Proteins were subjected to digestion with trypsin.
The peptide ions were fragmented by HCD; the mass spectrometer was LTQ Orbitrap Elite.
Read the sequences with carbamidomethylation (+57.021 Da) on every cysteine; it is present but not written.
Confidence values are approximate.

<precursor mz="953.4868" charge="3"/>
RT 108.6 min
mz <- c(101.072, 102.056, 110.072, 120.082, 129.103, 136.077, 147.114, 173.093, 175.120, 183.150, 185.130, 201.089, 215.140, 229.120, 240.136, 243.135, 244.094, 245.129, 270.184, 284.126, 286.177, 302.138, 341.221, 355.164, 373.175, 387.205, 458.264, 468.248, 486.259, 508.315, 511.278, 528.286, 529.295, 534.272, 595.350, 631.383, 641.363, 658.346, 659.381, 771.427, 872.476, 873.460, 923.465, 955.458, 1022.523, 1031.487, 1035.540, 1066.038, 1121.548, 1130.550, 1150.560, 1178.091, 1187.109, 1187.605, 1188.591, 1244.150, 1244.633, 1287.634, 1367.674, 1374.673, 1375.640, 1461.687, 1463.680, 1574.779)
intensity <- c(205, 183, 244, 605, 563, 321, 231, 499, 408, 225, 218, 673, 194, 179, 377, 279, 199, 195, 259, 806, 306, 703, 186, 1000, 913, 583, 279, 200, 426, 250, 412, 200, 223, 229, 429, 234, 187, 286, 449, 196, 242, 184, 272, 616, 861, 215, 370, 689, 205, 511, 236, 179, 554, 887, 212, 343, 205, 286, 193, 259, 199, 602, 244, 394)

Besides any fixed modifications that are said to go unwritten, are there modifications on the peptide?
No, there is none to report.

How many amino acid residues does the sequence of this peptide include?
Length: 26 residues.

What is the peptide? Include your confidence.
AETAILESPTTGIISSHDYTLFHQAR
ID confidence: 0.99
Alternatives: nothing close

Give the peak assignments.
- imm(Q), 101.072
- imm(E), 102.056
- imm(H), 110.072
- imm(F), 120.082
- imm(Y), 136.077
- a2, 173.093
- y1, 175.120
- internal-AI, 185.130
- b2, 201.089
- internal-TL, 215.140
- internal-LE, 243.135
- b3-H2O, 284.126
- internal-TAI, 286.177
- b3, 302.138
- b4-H2O, 355.164
- b4, 373.175
- a5, 458.264
- b5-H2O, 468.248
- b5, 486.259
- y4, 511.278
- y5, 658.346
- y6, 771.427
- y7, 872.476
- y16++, 923.465
- y18++, 1022.523
- y8, 1035.540
- y19++, 1066.038
- y20-H2O++, 1121.548
- y20++, 1130.550
- y9, 1150.560
- y21-H2O++, 1178.091
- y21++, 1187.109
- y21++ isotope, 1187.605
- y10, 1287.634
- y11, 1374.673
- y12, 1461.687
- y13, 1574.779

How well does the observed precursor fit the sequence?
+4.9 ppm, based on a calculated m/z of 953.4822.